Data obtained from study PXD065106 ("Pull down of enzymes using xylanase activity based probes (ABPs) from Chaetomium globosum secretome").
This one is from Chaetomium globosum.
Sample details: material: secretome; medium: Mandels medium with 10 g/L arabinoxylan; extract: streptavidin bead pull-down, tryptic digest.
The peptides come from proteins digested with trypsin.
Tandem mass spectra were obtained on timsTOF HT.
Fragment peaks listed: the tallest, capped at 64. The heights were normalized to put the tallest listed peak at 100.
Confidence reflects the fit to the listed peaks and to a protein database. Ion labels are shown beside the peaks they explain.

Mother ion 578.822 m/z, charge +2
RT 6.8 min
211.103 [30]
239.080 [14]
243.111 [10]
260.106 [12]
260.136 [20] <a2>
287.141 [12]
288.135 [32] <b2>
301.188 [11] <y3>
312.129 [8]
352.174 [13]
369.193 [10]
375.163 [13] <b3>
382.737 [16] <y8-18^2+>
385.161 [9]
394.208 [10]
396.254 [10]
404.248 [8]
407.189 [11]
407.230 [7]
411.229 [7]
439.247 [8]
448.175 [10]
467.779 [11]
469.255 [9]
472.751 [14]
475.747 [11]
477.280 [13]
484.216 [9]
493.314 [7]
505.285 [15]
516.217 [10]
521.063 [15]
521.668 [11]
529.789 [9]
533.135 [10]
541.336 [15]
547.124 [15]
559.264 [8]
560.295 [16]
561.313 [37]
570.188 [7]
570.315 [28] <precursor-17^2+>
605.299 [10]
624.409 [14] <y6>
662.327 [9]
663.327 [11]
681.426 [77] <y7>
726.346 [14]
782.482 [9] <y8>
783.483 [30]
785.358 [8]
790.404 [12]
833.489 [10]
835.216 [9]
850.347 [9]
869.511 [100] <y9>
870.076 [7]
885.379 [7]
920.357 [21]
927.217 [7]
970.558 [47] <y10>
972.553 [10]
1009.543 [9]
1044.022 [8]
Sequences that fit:
* WTSTGPLIGPK	near certain, 99%
Modified residues: none
Formula: C54H85N13O15
Bond coverage: 6 of 10
Protein: Alpha-L-arabinofuranosidase (CHGG_03608, Q2H846)
Protein's organism: Chaetomium globosum